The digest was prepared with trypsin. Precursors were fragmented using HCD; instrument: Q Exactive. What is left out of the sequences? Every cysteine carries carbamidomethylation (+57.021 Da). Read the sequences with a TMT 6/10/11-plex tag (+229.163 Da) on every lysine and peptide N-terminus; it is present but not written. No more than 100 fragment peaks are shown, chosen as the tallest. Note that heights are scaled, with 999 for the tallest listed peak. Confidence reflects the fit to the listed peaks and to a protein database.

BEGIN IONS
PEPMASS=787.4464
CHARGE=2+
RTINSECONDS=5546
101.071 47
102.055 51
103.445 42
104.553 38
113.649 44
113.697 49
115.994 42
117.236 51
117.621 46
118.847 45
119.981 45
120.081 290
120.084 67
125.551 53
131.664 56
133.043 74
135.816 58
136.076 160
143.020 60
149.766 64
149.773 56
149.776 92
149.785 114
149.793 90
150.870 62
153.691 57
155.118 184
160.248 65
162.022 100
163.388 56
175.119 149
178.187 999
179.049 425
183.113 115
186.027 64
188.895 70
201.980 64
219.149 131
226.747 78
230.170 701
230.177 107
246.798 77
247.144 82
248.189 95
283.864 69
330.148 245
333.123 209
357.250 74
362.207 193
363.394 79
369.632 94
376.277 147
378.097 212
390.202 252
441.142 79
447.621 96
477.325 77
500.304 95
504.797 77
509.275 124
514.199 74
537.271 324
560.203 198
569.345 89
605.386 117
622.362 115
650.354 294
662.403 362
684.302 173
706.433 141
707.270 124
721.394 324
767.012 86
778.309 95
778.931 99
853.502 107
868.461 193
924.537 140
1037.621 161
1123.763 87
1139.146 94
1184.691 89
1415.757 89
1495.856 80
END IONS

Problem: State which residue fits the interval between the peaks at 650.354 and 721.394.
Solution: With a residue mass of 71.037, alanine (A) matches the gap of 71.040.

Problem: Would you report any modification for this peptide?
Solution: None to report.

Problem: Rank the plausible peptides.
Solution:
* CFLAFTQTK | confident, 99%

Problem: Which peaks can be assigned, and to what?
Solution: [(230.170, "cleaved tag"), (721.394, "b4"), (537.271, "b2"), (650.354, "b3"), (120.081, "imm. F"), (390.202, "b1"), (868.461, "b5"), (362.207, "a1"), (1037.621, "y7"), (376.277, "y1"), (706.433, "y4"), (924.537, "y6"), (509.275, "a2"), (605.386, "y3"), (622.362, "a3"), (853.502, "y5"), (778.931, "precursor-NH3²⁺"), (1184.691, "y8"), (477.325, "y2"), (133.043, "imm. C(cam)"), (101.071, "imm. Q")]

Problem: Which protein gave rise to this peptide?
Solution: Tetranectin (CLEC3B, P05452), residues 81 to 89.